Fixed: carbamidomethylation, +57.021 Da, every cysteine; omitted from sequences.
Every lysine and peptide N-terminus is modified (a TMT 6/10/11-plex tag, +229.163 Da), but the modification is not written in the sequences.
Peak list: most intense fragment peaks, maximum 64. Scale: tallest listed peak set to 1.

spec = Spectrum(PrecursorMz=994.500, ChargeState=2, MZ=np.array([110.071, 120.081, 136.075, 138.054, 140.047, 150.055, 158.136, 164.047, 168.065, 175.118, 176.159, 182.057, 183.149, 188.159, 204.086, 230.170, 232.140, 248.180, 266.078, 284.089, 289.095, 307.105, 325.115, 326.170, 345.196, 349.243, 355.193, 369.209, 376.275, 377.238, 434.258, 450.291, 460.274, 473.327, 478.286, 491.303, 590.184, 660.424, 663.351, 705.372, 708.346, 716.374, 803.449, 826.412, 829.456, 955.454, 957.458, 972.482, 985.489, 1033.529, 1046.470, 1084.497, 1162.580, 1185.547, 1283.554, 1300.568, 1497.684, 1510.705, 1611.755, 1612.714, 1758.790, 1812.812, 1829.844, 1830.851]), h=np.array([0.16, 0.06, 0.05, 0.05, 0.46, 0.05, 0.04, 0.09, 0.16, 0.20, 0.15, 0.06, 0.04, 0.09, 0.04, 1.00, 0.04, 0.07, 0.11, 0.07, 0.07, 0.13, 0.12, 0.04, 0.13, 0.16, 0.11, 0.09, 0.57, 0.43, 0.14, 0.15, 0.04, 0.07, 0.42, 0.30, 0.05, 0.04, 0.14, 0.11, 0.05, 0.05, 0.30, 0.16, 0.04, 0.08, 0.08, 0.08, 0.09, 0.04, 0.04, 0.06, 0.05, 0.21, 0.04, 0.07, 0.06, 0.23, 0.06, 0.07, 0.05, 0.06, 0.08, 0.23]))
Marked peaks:
y1	376.275
y2	491.303
y4	663.351
y5	826.412
y6	955.454
y7	1084.497
y8	1185.547
y9	1300.568
y11	1510.705
y12	1611.755
b1	377.238
b2	478.286
b5	803.449
b7	1033.529
b8	1162.580
b11	1497.684
b12	1612.714
y9-NH3	1283.554
b2-H2O	460.274
a1	349.243
a2	450.291
parent-H2O²⁺	985.489
int PLD	326.170
immonium F	120.081
immonium Y	136.075
whole tag	230.170
ID: FTPLDTEEYGDDK (confidence 0.99)
Mods: only the fixed ones
Molecular formula: C83[13C]8H136N16[15N]2O31
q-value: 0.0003
Taxon: Nematostella vectensis
Neutral mass: 1986.985 Da

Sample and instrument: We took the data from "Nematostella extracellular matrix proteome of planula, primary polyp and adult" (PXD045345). The sample is from Nematostella vectensis. Sample details: material: decellularized mesoglea (extracellular matrix). enzyme=trypsin. Instrument | Q Exactive.